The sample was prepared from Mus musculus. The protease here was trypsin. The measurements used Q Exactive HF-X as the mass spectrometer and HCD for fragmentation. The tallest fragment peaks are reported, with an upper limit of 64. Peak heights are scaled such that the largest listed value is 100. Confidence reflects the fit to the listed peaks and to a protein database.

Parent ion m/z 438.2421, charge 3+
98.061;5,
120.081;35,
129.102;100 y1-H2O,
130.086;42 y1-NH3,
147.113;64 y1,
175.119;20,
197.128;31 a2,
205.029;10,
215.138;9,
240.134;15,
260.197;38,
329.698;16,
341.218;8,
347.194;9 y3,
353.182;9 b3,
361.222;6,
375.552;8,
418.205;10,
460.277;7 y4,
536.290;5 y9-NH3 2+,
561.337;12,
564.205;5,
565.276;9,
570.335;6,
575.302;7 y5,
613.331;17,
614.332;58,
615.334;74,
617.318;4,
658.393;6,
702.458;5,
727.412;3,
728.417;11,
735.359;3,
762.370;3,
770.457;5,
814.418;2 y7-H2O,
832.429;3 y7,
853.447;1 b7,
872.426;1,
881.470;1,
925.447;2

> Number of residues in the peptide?
A total of 11 residues.

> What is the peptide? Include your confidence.
(pyro)-QLQKEKDLAEK
Posterior probability: 99%
Other contenders: -

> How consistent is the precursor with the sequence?
Using the theoretical m/z of 438.2418, one obtains an error of +0.8 ppm.